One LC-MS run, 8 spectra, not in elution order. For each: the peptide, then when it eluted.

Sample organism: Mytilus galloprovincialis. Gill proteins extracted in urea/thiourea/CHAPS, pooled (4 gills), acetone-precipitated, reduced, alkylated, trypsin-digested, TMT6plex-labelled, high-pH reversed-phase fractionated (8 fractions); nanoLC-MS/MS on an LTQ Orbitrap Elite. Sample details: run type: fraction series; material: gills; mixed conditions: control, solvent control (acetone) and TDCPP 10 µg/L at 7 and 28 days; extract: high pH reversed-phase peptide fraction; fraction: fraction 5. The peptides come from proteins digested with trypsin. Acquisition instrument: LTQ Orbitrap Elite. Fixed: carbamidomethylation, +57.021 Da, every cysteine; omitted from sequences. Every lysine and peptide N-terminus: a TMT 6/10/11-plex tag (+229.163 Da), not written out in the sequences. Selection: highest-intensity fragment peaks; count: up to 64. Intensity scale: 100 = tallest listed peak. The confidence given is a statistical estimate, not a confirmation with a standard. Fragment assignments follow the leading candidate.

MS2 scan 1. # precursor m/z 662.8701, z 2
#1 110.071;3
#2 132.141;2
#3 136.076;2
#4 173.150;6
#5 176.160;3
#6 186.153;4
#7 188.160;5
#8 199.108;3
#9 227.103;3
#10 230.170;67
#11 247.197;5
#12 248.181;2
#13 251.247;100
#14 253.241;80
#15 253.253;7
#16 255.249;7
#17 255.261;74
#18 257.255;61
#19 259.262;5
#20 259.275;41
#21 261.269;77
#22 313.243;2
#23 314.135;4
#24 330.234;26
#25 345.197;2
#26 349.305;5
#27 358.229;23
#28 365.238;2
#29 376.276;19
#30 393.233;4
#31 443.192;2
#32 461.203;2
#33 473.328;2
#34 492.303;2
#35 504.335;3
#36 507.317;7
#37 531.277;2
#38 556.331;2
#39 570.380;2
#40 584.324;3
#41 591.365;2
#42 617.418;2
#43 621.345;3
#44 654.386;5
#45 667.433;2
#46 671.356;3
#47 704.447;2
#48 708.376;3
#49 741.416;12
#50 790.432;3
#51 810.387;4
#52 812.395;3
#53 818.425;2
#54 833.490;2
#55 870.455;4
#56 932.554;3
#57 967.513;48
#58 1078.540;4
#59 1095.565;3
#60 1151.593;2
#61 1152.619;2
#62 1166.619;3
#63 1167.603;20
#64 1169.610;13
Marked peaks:
y1	376.276
y2	507.317
y3	654.386
y4	741.416
y5	870.455
y6	967.513
b1	358.229
b3	584.324
b4	671.356
b5	818.425
a1	330.234
a3	556.331
a5	790.432
whole tag	230.170
Proposed peptide: QPESFMK 0.99
Eluted at 95.6 min

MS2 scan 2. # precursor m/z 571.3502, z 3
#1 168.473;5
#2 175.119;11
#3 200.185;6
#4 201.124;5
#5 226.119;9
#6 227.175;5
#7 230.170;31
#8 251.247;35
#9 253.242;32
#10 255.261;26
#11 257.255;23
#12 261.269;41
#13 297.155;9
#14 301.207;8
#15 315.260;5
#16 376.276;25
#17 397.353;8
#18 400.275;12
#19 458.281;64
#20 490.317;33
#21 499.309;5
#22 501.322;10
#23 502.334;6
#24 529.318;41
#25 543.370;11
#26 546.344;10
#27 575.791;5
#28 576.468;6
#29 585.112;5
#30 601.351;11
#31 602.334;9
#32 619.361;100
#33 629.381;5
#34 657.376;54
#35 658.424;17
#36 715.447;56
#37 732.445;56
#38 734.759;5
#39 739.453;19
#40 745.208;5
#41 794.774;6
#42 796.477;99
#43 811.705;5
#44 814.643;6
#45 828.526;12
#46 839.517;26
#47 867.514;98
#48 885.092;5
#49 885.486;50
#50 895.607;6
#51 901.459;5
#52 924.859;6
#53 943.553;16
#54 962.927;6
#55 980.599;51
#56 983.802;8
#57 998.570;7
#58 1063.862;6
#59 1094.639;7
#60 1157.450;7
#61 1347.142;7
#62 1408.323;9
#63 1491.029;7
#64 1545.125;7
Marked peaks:
y1	376.276
y2	490.317
y3	619.361
y4	732.445
b2	458.281
b5	739.453
b6	796.477
b7	867.514
b8	980.599
y3-H2O	601.351
y3-NH3	602.334
a1	315.260
a3	543.370
a7	839.517
int(PAG)	226.119
int(LL)	227.175
int(PAGA)	297.155
whole tag	230.170
Proposed peptide: IDIPAGALLENK 0.99
Eluted at 168.0 min

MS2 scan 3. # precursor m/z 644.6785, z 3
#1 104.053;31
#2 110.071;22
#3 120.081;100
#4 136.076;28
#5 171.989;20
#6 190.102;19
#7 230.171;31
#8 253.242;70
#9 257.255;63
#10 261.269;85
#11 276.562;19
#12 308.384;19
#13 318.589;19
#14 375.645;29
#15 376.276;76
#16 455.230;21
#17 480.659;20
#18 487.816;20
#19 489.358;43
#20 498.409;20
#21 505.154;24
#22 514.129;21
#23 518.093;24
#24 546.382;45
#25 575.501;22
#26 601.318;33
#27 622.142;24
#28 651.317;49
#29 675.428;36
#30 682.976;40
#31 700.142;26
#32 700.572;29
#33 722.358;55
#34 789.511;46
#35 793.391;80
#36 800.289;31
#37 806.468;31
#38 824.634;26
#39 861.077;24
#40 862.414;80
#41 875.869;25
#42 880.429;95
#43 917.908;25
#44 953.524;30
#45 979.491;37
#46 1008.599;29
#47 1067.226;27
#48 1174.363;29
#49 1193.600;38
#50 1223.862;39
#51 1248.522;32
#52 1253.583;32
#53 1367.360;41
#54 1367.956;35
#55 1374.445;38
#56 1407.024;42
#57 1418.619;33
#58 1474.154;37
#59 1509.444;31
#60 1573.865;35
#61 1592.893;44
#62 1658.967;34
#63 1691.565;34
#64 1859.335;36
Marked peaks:
y1	376.276
y2	489.358
y3	546.382
y4	675.428
y5	806.468
y6	953.524
b3	651.317
b4	722.358
b5	793.391
b6	880.429
b7	979.491
b6-H2O	862.414
M immonium	104.053
F immonium	120.081
Y immonium	136.076
whole tag	230.171
Proposed peptide: YEEAASVFMEGLK 0.99
Eluted at 184.1 min

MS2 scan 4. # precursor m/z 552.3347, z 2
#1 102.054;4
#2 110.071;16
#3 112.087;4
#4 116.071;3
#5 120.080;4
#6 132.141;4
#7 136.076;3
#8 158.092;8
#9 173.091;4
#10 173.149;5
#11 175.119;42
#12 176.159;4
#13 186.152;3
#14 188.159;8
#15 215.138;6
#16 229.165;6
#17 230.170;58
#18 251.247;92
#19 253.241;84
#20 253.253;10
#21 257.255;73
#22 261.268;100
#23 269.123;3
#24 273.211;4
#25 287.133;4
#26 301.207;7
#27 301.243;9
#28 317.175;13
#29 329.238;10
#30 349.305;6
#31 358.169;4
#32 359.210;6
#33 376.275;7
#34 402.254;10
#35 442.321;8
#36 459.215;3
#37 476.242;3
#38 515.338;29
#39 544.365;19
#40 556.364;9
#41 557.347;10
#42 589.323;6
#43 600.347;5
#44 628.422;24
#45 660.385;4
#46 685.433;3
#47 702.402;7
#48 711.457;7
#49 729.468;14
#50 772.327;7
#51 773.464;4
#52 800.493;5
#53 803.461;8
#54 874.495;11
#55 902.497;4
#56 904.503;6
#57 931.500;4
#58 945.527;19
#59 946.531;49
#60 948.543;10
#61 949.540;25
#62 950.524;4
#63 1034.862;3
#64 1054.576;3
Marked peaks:
y1	175.119
y4	476.242
y7	803.461
b1	301.207
b2	402.254
b3	515.338
b4	628.422
b5	729.468
y1-NH3	158.092
y2-NH3	287.133
y3-NH3	358.169
y4-NH3	459.215
b5-H2O	711.457
a1	273.211
E immonium	102.054
R-NH3 immonium	112.087
whole tag	230.170
Proposed peptide: ATLLTAER 0.99
Eluted at 83.8 min

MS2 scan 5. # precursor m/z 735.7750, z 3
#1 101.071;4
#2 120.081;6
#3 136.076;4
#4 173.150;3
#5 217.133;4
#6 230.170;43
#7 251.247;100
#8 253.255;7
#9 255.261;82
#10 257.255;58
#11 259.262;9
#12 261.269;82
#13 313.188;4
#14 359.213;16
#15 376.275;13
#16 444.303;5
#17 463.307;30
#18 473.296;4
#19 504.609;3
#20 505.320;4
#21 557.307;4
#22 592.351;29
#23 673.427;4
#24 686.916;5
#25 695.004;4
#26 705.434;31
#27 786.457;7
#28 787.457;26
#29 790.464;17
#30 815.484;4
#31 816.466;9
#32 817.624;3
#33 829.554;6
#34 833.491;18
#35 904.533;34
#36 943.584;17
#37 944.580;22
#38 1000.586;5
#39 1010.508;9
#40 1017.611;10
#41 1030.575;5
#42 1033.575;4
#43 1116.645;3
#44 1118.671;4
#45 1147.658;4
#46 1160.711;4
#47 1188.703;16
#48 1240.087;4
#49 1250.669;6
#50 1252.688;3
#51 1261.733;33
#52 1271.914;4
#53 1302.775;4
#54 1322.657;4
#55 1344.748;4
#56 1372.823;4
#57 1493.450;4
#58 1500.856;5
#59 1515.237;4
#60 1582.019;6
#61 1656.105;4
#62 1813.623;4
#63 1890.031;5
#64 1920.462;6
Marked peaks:
y1	376.275
y2	463.307
y3	592.351
y4	705.434
y5	833.491
y6	904.533
y7	1017.611
y9	1261.733
b1	359.213
b3	829.554
b4	944.580
b6	1188.703
b8	1372.823
b8 2+	686.916
y5-H2O	815.484
y5-NH3	816.466
y7-NH3	1000.586
y8-NH3	1147.658
a2	444.303
a6	1160.711
int(IAQ)	313.188
int(PFIAQ)	557.307
Q immonium	101.071
F immonium	120.081
whole tag	230.170
Proposed peptide: EIKDPFIAQLESK 0.99
Eluted at 150.8 min

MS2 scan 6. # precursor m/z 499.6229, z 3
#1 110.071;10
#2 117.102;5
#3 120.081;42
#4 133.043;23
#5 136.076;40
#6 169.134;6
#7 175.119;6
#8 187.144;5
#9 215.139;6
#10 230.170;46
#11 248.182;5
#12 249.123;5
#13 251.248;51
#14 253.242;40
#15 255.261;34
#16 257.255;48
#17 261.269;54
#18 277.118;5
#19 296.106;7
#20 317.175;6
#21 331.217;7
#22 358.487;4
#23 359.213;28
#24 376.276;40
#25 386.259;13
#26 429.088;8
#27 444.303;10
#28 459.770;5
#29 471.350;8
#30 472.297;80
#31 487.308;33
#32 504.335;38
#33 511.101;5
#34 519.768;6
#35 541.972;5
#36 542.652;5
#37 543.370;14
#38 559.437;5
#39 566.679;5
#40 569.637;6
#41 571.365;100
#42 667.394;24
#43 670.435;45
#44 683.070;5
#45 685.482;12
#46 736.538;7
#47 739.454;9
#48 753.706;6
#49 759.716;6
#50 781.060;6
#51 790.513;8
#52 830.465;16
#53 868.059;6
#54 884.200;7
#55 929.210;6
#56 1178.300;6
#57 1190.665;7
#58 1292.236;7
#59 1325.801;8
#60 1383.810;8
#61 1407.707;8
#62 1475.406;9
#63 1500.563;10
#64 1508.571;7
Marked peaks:
y1	376.276
y2	504.335
y3	667.394
b1	359.213
b2	472.297
b3	571.365
b4	670.435
b5	830.465
y2-NH3	487.308
a1	331.217
a2	444.303
a3	543.370
C(cam) immonium	133.043
Y immonium	136.076
whole tag	230.170
Proposed peptide: EIVVCYQK 0.99
Eluted at 110.4 min

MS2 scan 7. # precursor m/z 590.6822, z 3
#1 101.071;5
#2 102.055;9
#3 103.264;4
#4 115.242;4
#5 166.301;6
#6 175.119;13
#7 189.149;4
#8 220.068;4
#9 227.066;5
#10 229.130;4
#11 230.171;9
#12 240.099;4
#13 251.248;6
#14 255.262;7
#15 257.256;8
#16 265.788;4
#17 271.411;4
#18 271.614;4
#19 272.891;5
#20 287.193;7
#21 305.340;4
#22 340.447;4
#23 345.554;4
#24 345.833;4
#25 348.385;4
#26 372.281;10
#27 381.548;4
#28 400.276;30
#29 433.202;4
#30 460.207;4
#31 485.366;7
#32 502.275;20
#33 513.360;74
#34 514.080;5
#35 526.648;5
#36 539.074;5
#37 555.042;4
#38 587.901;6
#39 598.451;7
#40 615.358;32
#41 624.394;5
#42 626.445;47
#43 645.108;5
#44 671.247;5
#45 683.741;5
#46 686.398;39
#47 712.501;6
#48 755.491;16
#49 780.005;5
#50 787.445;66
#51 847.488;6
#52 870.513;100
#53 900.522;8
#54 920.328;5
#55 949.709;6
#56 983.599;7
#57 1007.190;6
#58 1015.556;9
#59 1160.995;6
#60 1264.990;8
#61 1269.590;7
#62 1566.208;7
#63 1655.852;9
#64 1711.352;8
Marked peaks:
y1	175.119
y4	502.275
y5	615.358
y6	686.398
y7	787.445
y8	900.522
y9	1015.556
b1	287.193
b2	400.276
b3	513.360
b4	626.445
b5	755.491
b6	870.513
b7	983.599
y2-NH3	229.130
a2	372.281
a3	485.366
a4	598.451
Q immonium	101.071
E immonium	102.055
whole tag	230.171
Proposed peptide: GLLIEDITALQQAR 0.99
Eluted at 182.8 min

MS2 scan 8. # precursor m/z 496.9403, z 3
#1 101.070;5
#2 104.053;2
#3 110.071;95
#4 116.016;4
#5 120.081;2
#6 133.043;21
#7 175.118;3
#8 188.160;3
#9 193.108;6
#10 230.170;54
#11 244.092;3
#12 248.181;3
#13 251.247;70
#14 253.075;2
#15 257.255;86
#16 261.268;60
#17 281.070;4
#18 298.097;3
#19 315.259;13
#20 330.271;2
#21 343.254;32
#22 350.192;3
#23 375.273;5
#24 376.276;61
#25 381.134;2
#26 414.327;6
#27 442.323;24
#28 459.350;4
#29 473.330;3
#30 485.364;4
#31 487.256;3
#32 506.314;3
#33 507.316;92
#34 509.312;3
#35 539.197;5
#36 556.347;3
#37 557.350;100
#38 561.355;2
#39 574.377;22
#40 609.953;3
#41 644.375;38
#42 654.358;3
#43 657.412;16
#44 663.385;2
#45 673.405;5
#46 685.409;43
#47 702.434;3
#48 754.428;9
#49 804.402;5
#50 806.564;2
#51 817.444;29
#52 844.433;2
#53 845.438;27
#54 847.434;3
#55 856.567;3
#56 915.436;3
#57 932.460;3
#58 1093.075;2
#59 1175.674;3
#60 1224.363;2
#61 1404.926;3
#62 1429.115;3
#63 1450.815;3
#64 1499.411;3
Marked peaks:
y1	376.276
y2	507.316
y3	644.375
y4	804.402
y5	932.460
b1	343.254
b2	442.323
b3	557.350
b4	685.409
b5	845.438
y5-NH3	915.436
a1	315.259
a2	414.327
a4	657.412
a5	817.444
int(DQ)	244.092
int(CH)	298.097
Q immonium	101.070
M immonium	104.053
H immonium	110.071
C(cam) immonium	133.043
whole tag	230.170
Proposed peptide: LVDQCHMK 0.99
Eluted at 70.1 min